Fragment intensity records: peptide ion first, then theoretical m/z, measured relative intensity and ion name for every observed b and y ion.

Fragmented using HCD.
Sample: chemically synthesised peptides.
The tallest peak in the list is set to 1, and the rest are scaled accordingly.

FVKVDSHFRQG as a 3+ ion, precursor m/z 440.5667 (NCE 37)
- 204.098 0.05 (y2)
- 247.144 0.05 (b2)
- 322.667 0.27 (y5^2)
- 360.199 0.32 (y3)
- 366.183 0.20 (y6^2)
- 423.696 0.17 (y7^2)
- 473.230 0.15 (y8^2)
- 507.267 0.84 (y4)
- 537.278 0.37 (y9^2)
- 644.326 0.29 (y5)
- 731.358 0.81 (y6)
- 846.385 1.00 (y7)
- 945.454 0.72 (y8)

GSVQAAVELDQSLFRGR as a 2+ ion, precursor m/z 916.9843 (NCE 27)
- 175.119 0.08 (y1)
- 232.140 0.11 (y2)
- 244.129 0.01 (b3)
- 372.188 0.05 (b4)
- 388.242 0.02 (y3)
- 443.225 0.09 (b5)
- 514.262 0.14 (b6)
- 535.310 0.02 (y4)
- 546.301 0.06 (y9^2)
- 610.823 0.02 (y10^2)
- 613.330 0.20 (b7)
- 648.394 0.02 (y5)
- 660.357 0.02 (y11^2)
- 695.875 0.03 (y12^2)
- 731.394 0.04 (y13^2)
- 735.426 0.03 (y6)
- 742.373 0.12 (b8)
- 795.423 0.04 (y14^2)
- 844.958 0.04 (y15^2)
- 855.457 0.09 (b9)
- 863.485 1.00 (y7)
- 888.474 0.03 (y16^2)
- 970.484 0.25 (b10)
- 978.512 0.04 (y8)
- 1091.596 0.10 (y9)
- 1220.638 0.04 (y10)
- 1319.707 0.02 (y11)
- 1390.744 0.03 (y12)
- 1445.727 0.03 (b14)
- 1461.781 0.02 (y13)
- 1601.828 0.04 (b15)
- 1658.850 0.02 (b16)

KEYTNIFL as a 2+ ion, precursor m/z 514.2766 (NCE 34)
- 132.102 0.73 (y1)
- 258.145 0.08 (b2)
- 279.170 0.80 (y2)
- 318.653 0.03 (b5^2)
- 375.195 0.03 (b6^2)
- 421.208 0.09 (b3)
- 506.297 0.01 (y4)
- 522.256 0.06 (b4)
- 636.299 0.53 (b5)
- 749.383 1.00 (b6)

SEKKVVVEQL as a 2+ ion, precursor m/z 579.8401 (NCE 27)
- 132.102 0.10 (y1)
- 217.082 0.22 (b2)
- 260.160 0.46 (y2)
- 336.208 0.01 (b6^2)
- 345.177 0.03 (b3)
- 385.742 0.05 (b7^2)
- 389.203 0.19 (y3)
- 450.263 0.12 (b8^2)
- 471.803 0.25 (y8^2)
- 473.272 0.11 (b4)
- 488.271 0.13 (y4)
- 514.293 1.00 (b9^2)
- 536.324 0.02 (y9^2)
- 572.340 0.26 (b5)
- 587.340 0.08 (y5)
- 671.409 0.39 (b6)
- 686.408 0.02 (y6)
- 770.477 0.45 (b7)
- 814.503 0.09 (y7)
- 899.520 0.44 (b8)
- 942.598 0.10 (y8)
- 1027.578 0.08 (b9)

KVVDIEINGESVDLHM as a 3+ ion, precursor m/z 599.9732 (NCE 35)
- 150.058 0.53 (y1)
- 228.171 0.09 (b2)
- 287.117 1.00 (y2)
- 327.239 0.18 (b3)
- 351.168 0.06 (y6^2)
- 400.201 0.34 (y3)
- 442.266 0.29 (b4)
- 456.263 0.15 (b8^2)
- 515.228 0.51 (y4)
- 555.350 0.48 (b5)
- 614.297 0.27 (y5)
- 684.393 0.88 (b6)
- 701.329 0.69 (y6)
- 797.477 0.33 (b7)
- 887.393 0.27 (y8)
- 968.541 0.08 (b9)
- 1001.436 0.20 (y9)